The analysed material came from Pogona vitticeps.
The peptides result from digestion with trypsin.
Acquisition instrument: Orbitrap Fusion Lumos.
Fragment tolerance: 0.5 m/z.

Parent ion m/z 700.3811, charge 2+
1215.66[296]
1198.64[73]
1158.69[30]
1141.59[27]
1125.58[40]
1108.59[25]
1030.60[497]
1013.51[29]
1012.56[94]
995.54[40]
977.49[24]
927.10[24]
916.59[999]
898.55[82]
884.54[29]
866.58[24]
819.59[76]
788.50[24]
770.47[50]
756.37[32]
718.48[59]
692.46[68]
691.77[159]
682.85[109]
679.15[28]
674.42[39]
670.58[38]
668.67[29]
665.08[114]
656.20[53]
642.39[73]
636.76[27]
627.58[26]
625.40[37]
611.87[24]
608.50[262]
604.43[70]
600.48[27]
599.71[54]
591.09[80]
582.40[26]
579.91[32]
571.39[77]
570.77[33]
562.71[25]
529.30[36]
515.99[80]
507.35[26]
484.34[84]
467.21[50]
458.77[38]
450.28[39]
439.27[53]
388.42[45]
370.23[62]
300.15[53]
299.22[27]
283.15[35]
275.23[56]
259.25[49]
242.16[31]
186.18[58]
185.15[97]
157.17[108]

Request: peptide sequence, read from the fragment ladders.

Neutral precursor mass: 1398.748 Da, from m/z 700.3811 at charge 2+.

The y series goes from the C-terminus, and its starting value is water plus a proton (19.018):
y2 275.23: +256.21 = tentatively K/Q + K/Q
y3 388.42: +113.19 = L/I
y5 604.43: +216.01 = a mass that would fit D + T, or E + S
y6 718.48: +114.05 = N
y7 819.59: +101.11 = T
y8 916.59: +97.00 = P
y9 1030.60: +114.01 = N
y10 1158.69: +128.09 = K/Q
y11 1215.66: +56.97 = G
From: last y ion; to: whole peptide (MH+); difference: 184.09 = a mass that would fit A + L/I, or P + S

Series: b; read from: N-terminus; start: a proton (1.007):
b2 185.15: +184.14 = a mass that would fit A + L/I, or P + S
b3 242.16: +57.01 = G
b4 370.23: +128.07 = K/Q
b5 484.34: +114.11 = N
b? 1012.56: +528.22 = an unassigned stretch
b? 1125.58: +113.02 = L/I
From the final b ion to the whole peptide (MH+ minus water): 256.16 = tentatively K/Q + K/Q

What the steps support is [184.14 Da]G(K/Q)NPTN[216.01 Da]L[256.21 Da]; they leave the rest open. L stands for leucine or isoleucine, which have the same mass.

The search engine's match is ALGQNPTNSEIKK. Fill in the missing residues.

- AL: calculated 184.121, observed 184.14
- SE: calculated 216.075, observed 216.01
- KK: calculated 256.190, observed 256.21
Peptide mass: 1398.747 Da (calculated).

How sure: very strong
Assigned peaks: 157.17 (a2) | 185.15 (b2) | 242.16 (b3) | 275.23 (y2) | 370.23 (b4) | 388.42 (y3) | 458.77 (y8^2) | 467.21 (b5-17) | 484.34 (b5) | 515.99 (y9^2) | 579.91 (y10^2) | 604.43 (y5) | 608.50 (y11^2) | 665.08 (y12^2) | 691.77 (precursor-18^2) | 718.48 (y6) | 819.59 (y7) | 898.55 (y8-18) | 916.59 (y8) | 995.54 (b10-17) | 1012.56 (b10) | 1030.60 (y9) | 1108.59 (b11-17) | 1125.58 (b11) | 1141.59 (y10-17) | 1158.69 (y10) | 1198.64 (y11-17) | 1215.66 (y11)